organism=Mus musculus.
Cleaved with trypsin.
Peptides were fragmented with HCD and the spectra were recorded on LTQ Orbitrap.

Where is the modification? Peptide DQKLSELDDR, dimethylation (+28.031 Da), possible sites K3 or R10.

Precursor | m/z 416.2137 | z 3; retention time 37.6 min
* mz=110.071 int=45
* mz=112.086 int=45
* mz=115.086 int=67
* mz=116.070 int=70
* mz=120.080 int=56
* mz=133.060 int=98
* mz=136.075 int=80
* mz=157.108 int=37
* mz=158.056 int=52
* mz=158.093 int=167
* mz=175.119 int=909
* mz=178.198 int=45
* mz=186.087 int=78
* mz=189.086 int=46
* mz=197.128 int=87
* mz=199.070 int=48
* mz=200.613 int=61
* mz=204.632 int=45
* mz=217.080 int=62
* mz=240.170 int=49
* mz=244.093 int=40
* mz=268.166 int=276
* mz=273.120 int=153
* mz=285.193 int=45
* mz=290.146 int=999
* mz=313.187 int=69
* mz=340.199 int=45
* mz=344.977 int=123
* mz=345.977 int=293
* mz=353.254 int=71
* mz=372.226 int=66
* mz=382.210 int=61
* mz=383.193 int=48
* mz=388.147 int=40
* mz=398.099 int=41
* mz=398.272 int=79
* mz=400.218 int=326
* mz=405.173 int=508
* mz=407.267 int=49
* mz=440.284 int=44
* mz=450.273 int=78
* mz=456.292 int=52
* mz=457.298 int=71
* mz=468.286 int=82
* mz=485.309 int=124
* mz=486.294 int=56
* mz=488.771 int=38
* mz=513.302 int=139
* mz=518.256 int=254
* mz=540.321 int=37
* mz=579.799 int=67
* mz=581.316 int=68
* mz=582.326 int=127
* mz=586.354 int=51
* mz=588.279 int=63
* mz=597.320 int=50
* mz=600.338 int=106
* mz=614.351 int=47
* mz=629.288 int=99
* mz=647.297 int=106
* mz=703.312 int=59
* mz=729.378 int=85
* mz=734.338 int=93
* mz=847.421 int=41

The assignment to K3 agrees with y1 at 175.119, y2 at 290.146 and y3 at 405.173, while the assignment to R10 does not. Result: site K3, DQK[Dimethyl]LSELDDR.

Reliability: 0.90
Ions assigned: 175.119 is y1 | 290.146 is y2 | 405.173 is y3 | 518.256 is y4 | 647.297 is y5 | 734.338 is y6 | 847.421 is y7 | 244.093 is b2 | 400.218 is b3 | 200.613 is b3++ | 513.302 is b4 | 600.338 is b5 | 729.378 is b6 | 157.108 is y1-H2O | 158.093 is y1-NH3 | 273.120 is y2-NH3 | 388.147 is y3-NH3 | 629.288 is y5-H2O | 382.210 is b3-H2O | 383.193 is b3-NH3 | 582.326 is b5-H2O | 372.226 is a3 | 485.309 is a4 | 189.086 is int(SE-CO) | 199.070 is int(SE-H2O) | 217.080 is int(SE) | 285.193 is int(QK[Dimethyl]) | 486.294 is int(K[Dimethyl]LSE) | 112.086 is imm. R-NH3